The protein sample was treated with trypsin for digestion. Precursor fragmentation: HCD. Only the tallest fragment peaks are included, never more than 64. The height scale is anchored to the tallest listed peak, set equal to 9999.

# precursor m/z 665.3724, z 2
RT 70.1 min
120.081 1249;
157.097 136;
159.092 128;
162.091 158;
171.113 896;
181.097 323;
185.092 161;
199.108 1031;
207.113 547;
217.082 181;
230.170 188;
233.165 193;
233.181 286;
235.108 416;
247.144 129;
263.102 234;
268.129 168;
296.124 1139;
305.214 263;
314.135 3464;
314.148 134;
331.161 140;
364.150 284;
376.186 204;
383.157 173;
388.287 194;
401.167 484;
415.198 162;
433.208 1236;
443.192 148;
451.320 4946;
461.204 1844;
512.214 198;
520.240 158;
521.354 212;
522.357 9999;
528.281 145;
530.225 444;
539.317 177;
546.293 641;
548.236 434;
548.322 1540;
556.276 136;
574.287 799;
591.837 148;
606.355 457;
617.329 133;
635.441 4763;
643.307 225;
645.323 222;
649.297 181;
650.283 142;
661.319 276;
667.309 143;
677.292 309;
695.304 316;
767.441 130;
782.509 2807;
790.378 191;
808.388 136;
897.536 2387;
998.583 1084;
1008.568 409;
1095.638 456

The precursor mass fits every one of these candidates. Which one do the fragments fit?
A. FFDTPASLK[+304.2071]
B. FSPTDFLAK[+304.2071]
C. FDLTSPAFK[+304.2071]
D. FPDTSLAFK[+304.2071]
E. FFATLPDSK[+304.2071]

Option B.

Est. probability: 0.99
Peak annotations: y1+ (451.320) | y2+ (522.357) | y3+ (635.441) | y4+ (782.509) | y5+ (897.536) | y6+ (998.583) | y7+ (1095.638) | y7++ (548.322) | y8++ (591.837) | b2+ (235.108) | b4+ (433.208) | b5+ (548.236) | b6+ (695.304) | b7+ (808.388) | y7-H2O++ (539.317) | b3-H2O+ (314.148) | b4-H2O+ (415.198) | b5-H2O+ (530.225) | b6-H2O+ (677.292) | b7-H2O+ (790.378) | a2+ (207.113) | a5+ (520.240) | a6+ (667.309) | internal SP-CO (157.097) | internal PT-CO (171.113) | internal PT-H2O (181.097) | internal SP (185.092) | internal PT (199.108) | internal TD (217.082) | internal DF (263.102) | internal PTD-H2O (296.124) | internal PTD (314.135) | internal TDF (364.150) | internal DFL (376.186) | internal SPTD (401.167) | internal PTDF (461.204) | internal PTDFL (574.287) | internal PTDFLA (645.323) | F immonium (120.081) | whole tag (305.214)